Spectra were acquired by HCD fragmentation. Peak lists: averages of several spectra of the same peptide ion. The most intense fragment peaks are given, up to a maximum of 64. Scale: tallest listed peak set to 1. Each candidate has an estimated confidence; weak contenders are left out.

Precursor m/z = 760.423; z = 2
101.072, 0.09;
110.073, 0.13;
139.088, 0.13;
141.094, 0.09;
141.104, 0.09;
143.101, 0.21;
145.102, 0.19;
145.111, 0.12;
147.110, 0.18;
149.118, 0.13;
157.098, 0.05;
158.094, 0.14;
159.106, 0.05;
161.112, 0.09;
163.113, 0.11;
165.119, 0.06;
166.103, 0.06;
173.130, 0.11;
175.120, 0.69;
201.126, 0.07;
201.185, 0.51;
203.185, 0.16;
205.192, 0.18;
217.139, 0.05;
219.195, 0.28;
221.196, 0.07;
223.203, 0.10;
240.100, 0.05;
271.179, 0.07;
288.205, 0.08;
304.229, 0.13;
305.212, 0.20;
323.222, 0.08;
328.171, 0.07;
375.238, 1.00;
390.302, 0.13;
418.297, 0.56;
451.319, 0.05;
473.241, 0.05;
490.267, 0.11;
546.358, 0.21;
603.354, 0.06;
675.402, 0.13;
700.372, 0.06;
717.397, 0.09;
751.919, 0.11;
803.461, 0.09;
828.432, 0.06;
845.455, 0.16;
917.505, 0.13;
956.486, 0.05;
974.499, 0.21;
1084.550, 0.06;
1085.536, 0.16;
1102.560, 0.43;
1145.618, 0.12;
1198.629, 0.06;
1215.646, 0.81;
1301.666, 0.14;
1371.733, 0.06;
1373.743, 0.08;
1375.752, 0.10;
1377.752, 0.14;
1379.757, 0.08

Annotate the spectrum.
101.072 -> immonium Q | 158.094 -> y1-NH3 | 173.130 -> SL-CO internal | 175.120 -> y1 | 201.126 -> SL internal | 271.179 -> y2-NH3 | 288.205 -> y2 | 305.212 -> cleaved tag | 375.238 -> y3 | 390.302 -> a1 | 418.297 -> b1 | 473.241 -> y4-NH3 | 490.267 -> y4 | 546.358 -> b2 | 603.354 -> y5 | 675.402 -> b3 | 700.372 -> y6-NH3 | 717.397 -> y6 | 751.919 -> precursor-NH3^2 | 803.461 -> b4 | 828.432 -> y7-NH3 | 845.455 -> y7 | 917.505 -> b5 | 956.486 -> y8-H2O | 974.499 -> y8 | 1084.550 -> y9-H2O | 1085.536 -> y9-NH3 | 1102.560 -> y9 | 1145.618 -> b7

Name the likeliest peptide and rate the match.
[+304.2054]-LQEQNIDSLR, very high, 99%

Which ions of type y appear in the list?
y1, y2, y3, y4, y5, y6, y7, y8 and y9.

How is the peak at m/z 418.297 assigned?
At m/z 418.297: b1, corresponding to the first residue (L), charge 1+.